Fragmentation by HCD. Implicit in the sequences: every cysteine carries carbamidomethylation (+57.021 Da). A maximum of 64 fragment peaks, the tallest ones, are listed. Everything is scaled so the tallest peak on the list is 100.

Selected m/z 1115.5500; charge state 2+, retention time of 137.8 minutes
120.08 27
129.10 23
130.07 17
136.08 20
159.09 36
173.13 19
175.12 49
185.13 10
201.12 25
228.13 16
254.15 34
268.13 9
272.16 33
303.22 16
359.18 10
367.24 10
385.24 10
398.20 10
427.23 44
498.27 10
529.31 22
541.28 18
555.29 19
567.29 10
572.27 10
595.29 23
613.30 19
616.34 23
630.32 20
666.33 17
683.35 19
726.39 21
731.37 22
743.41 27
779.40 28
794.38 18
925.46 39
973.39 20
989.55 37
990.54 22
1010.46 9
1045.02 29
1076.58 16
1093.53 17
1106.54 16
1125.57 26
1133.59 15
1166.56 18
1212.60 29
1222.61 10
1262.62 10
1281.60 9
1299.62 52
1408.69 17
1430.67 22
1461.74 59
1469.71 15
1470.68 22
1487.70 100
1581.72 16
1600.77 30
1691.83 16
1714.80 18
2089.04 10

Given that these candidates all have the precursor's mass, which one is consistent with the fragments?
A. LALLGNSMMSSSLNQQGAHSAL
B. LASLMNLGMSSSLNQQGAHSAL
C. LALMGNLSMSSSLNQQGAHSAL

(B)

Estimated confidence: 0.99
Ion assignments: 427.23: y4; 498.27: y5 +A; 555.29: y6 +G; 683.35: y7 +Q; 925.46: y9 +NQ; 1125.57: y11 +SL; 1212.60: y12 +S; 1299.62: y13 +S; 1430.67: y14 +M; 1487.70: y15 +G; 1600.77: y16 +L; 1714.80: y17 +N; 185.13: b2 +LA; 272.16: b3 +S; 385.24: b4 +L; 630.32: b6 +MN; 743.41: b7 +L; 666.33: y7-NH3; 794.38: y8-NH3; 1281.60: y13-H2O; 1469.71: y15-H2O; 1470.68: y15-NH3; 254.15: b3-H2O; 367.24: b4-H2O; 613.30: b6-NH3; 726.39: b7-NH3; 1106.54: prec-H2O++; 173.13: int SL-CO; 201.12: int SL; 228.13: int NL; 359.18: int LMN